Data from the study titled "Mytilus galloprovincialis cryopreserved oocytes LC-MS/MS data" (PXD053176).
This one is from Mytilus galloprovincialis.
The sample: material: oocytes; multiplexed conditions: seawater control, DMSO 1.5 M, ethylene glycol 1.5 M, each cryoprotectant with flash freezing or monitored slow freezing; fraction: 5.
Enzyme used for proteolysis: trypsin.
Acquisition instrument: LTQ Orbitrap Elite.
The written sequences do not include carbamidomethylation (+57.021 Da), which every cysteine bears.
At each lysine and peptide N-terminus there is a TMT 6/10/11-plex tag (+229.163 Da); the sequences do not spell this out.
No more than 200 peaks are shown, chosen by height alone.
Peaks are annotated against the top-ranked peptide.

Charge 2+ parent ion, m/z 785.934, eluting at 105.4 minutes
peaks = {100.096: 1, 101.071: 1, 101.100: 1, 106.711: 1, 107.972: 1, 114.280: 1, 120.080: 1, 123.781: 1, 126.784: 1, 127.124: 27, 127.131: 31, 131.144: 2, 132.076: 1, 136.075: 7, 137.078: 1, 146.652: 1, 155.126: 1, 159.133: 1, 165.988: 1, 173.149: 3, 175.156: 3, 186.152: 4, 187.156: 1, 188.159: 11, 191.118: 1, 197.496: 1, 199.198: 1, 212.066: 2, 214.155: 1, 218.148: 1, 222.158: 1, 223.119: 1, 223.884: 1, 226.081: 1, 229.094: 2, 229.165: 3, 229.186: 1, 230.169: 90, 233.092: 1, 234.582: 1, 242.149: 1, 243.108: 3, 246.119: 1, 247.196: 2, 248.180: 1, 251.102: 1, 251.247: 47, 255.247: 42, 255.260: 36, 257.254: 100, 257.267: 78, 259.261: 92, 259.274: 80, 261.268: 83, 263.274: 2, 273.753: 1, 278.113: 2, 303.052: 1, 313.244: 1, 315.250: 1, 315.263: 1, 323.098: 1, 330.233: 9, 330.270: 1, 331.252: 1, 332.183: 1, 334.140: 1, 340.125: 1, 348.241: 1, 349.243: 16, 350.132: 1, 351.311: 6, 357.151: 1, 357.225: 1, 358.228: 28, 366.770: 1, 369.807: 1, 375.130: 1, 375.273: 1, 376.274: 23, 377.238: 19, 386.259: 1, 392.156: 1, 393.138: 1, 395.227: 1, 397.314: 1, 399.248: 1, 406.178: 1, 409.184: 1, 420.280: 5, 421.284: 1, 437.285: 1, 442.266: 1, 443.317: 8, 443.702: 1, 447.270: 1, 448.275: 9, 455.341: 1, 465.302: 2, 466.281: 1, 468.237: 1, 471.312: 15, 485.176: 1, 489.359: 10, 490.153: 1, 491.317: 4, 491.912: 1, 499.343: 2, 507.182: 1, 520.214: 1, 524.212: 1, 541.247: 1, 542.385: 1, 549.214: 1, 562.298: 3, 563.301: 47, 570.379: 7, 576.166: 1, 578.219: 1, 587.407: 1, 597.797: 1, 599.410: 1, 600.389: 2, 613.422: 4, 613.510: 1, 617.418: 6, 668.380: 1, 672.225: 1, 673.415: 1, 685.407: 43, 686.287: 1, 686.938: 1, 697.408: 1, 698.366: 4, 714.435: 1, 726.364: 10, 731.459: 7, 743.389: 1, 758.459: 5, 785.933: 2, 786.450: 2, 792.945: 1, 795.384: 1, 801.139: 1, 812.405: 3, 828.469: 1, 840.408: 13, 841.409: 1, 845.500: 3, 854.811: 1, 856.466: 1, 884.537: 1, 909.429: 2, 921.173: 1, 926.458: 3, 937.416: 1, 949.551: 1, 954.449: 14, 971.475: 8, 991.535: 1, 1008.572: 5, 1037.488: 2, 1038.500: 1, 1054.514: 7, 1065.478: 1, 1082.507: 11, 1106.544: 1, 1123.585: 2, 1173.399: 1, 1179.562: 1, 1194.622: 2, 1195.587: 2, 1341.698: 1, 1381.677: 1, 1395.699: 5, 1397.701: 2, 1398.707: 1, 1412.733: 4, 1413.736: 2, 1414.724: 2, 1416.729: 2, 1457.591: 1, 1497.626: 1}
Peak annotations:
m/z 376.274: y1
m/z 489.359: y2
m/z 617.418: y3
m/z 731.459: y4
m/z 845.500: y5
m/z 1008.572: y6
m/z 1123.585: y7
m/z 562.298: y7^2
m/z 1194.622: y8
m/z 377.238: b1
m/z 448.275: b2
m/z 563.301: b3
m/z 726.364: b4
m/z 840.408: b5
m/z 954.449: b6
m/z 1082.507: b7
m/z 1195.587: b8
m/z 599.410: y3-H2O
m/z 600.389: y3-NH3
m/z 714.435: y4-NH3
m/z 828.469: y5-NH3
m/z 991.535: y6-NH3
m/z 937.416: b6-NH3
m/z 1065.478: b7-NH3
m/z 349.243: a1
m/z 420.280: a2
m/z 698.366: a4
m/z 926.458: a6
m/z 1054.514: a7
m/z 785.933: prec^2
m/z 350.132: int. ADY
m/z 357.151: int. NNQ
m/z 392.156: int. YNN
m/z 393.138: int. DYN
m/z 507.182: int. DYNN
m/z 520.214: int. YNNQ
m/z 101.071: Imm-Q
m/z 120.080: Imm-F
m/z 136.075: Imm-Y
m/z 230.169: cleaved tag
m/z 127.124: reporter
m/z 127.131: reporter
m/z 131.144: reporter
m/z 137.078: Imm-Y M+1
m/z 421.284: a2 M+1
m/z 841.409: b5 M+1
Top hit: FADYNNQIK (confidence 99%)
PTMs: only the fixed ones
Formula: C66[13C]8H113N15[15N]2O20
Monoisotopic mass: 1569.8557 Da
Matched intensity: 32%
Bonds covered: 8 of 8
Organism: Mytilus galloprovincialis
Neutral mass: 1569.853 Da
Stretches of unproven order: none